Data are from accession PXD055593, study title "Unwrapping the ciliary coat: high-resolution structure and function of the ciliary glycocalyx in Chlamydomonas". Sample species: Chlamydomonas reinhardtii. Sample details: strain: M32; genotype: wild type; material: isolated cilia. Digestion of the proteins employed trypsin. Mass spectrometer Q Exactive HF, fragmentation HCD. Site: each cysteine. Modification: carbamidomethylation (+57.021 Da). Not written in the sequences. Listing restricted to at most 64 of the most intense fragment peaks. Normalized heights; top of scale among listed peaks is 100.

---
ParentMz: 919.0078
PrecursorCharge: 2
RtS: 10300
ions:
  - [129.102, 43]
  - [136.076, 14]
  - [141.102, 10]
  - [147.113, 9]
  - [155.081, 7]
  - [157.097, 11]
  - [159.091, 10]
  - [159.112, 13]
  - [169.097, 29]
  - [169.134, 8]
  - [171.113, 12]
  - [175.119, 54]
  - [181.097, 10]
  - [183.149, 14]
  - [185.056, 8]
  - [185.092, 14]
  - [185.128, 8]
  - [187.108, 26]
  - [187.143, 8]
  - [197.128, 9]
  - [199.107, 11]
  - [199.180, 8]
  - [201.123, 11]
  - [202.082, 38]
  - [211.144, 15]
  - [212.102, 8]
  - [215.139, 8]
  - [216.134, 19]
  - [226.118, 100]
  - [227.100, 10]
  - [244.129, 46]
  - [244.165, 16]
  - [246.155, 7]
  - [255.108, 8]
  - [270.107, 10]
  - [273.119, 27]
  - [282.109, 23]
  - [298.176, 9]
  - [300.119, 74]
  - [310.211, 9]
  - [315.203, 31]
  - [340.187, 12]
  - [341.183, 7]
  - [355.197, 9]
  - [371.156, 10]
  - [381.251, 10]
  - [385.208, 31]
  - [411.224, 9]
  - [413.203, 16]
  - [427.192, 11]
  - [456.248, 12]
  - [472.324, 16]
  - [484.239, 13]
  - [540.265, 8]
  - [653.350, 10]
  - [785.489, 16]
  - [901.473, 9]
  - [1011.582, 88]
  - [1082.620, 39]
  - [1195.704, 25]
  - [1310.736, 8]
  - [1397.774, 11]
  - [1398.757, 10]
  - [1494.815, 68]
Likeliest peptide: VSGVPSDIAPELAELIAR 99%
Chemical formula: C81H137N21O27
Calculated mass: 1835.9993 Da
Precursor mass error: +1.0 ppm
Backbone bonds with an ion: 12 of 17
Taxon: Chlamydomonas reinhardtii
Measured neutral mass: 1836.001 Da
Order taken from the database: V1-S2, P10-E11, L12-E14
Fragment assignments: y(1)+ = 175.119; y(2)+ = 246.155; y(4)+ = 472.324; y(7)+ = 785.489; y(9)+ = 1011.582; y(10)+ = 1082.620; y(11)+ = 1195.704; y(12)+ = 1310.736; y(13)+ = 1397.774; y(14)+ = 1494.815; b(2)+ = 187.108; b(3)+ = 244.129; b(2)-H2O+ = 169.097; b(3)-H2O+ = 226.118; a(2)+ = 159.112; a(3)+ = 216.134; int. GV-CO = 129.102; int. GV = 157.097; int. VP-CO = 169.134; int. PS = 185.092; int. IA = 185.128; int. VP = 197.128; int. PE-CO = 199.107; int. PE = 227.100; int. PSD-H2O = 282.109; int. PSD = 300.119; int. PEL = 340.187; int. SGVP = 341.183; int. IAPE = 411.224; int. PSDI = 413.203; int. PSDIA = 484.239; int. PELAE = 540.265; int. PELAEL = 653.350